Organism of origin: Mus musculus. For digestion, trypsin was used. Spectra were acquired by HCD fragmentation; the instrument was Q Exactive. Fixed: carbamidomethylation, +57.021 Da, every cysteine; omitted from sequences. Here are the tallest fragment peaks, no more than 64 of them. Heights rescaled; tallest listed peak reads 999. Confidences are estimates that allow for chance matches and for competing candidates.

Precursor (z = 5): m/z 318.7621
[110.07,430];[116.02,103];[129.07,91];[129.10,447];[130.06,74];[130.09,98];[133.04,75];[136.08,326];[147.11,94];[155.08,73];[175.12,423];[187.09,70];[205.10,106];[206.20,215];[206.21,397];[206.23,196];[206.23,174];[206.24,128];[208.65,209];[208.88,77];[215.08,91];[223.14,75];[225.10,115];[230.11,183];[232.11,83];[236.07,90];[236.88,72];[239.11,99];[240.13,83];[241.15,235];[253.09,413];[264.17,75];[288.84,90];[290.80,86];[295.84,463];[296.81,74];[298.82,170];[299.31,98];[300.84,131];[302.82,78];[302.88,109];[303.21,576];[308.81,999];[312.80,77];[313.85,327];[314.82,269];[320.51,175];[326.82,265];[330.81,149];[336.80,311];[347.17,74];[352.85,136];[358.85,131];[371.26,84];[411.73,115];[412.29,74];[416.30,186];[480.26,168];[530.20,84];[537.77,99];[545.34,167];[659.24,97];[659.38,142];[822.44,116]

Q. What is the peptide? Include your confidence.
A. KQCVDHYNEIKR
Probability correct: 0.99
Other contenders: -

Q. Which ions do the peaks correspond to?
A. imm H = 110.07, imm C(cam) = 133.04, imm Y = 136.08, y1 = 175.12, y3²⁺ = 208.65, b2-NH3 = 240.13, y4-H2O²⁺ = 264.17, y2 = 303.21, y7³⁺ = 320.51, y8³⁺ = 358.85, y6²⁺ = 411.73, y3 = 416.30, y7²⁺ = 480.26, int. DHYN = 530.20, y8²⁺ = 537.77, y4 = 545.34, y5 = 659.38, y6 = 822.44

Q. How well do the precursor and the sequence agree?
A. The calculated m/z is 318.7629, so the error is -2.4 ppm.

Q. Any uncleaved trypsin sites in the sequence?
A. Number missed: 2, directly after K1 and K11.

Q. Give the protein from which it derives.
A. NADH dehydrogenase [ubiquinone] 1 alpha subcomplex subunit 10, mitochondrial (Ndufa10, Q99LC3), residues 181 to 192.